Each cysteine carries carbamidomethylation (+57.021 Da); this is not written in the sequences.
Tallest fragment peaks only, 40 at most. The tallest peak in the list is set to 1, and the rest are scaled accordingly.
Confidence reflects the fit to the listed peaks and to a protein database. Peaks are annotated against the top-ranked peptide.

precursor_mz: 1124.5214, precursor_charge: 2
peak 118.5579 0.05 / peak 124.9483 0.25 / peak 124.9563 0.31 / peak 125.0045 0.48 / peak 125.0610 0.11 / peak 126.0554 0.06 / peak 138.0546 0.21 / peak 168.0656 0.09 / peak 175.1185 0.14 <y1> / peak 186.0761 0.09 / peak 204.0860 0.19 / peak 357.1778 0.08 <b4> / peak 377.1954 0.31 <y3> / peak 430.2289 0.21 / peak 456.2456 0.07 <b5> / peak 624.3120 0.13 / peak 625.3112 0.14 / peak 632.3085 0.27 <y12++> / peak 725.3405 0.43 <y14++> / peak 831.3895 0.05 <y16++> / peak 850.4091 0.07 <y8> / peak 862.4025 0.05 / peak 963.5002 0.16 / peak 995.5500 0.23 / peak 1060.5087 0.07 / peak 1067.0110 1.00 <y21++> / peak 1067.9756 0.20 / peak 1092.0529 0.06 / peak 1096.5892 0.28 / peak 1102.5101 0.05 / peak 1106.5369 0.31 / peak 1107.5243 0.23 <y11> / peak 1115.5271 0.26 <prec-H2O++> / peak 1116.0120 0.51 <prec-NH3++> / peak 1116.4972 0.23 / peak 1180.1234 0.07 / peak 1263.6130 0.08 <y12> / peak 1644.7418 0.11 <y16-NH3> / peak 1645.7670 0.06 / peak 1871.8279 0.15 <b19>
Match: DGIAVMPDADRGAELTGSDMAR [90%]
PTMs: none | Chemical formula: C90H150N28O35S2 | Calculated monoisotopic mass: 2247.0260 Da | Precursor mass error: +1.0 ppm | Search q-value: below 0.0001 | Measured neutral mass: 2247.028 Da

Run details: The enzyme used for digestion was trypsin. Instrument: Orbitrap Exploris 480 (fragmentation by HCD).